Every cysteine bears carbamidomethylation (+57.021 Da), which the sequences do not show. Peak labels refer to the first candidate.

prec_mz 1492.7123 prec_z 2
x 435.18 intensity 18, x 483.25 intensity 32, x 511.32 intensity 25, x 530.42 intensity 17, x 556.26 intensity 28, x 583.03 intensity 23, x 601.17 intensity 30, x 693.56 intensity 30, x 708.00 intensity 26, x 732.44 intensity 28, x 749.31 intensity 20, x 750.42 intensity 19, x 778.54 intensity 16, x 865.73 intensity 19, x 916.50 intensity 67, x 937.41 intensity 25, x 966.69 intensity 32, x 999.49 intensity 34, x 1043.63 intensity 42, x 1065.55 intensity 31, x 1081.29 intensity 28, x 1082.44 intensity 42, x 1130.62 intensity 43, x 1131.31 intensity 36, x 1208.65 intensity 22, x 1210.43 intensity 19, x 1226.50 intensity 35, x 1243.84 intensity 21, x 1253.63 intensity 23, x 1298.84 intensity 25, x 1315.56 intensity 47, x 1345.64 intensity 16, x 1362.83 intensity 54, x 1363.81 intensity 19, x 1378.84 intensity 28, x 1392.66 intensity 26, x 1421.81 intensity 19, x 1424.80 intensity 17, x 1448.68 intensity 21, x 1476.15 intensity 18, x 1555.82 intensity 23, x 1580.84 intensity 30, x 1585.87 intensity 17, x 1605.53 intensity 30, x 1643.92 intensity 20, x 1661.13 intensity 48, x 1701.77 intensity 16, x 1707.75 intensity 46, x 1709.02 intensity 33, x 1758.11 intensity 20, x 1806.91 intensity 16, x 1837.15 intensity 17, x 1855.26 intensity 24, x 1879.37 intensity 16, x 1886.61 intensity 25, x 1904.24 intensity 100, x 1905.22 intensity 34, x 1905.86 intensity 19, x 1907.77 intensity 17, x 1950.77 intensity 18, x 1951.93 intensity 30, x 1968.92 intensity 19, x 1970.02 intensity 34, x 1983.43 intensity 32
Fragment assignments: y7 = 732.44 | y9 +AL = 916.50 | y11 +IT = 1130.62 | y13 +TM = 1362.83 | y16 +TDE = 1707.75 | y17 +V = 1806.91 | y18 +P = 1904.24 | b9 = 966.69 | b10 +D = 1081.29 | y5-NH3 = 530.42 | y13-NH3 = 1345.64 | b18-NH3 = 1950.77 | y13 iso1 = 1363.81 | y18 iso1 = 1905.22
Proposed peptides: {"ADNSM(ox)FIGNDPVTDETMITALNALTEGK": "90%"}
PTMs: oxidation on M5
Molecular formula: C125H202N32O48S2
Monoisotopic mass: 2983.3791 Da
Mass error: +10.4 ppm
Share of listed intensity explained: 29%
Species: Escherichia coli

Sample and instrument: In terms of species, the sample is from Escherichia coli. The sample: material: cells. Digested with trypsin. The spectra come from LTQ Orbitrap Elite, and fragmentation was by CID. Low-resolution MS/MS; allow 0.5 m/z on fragment masses.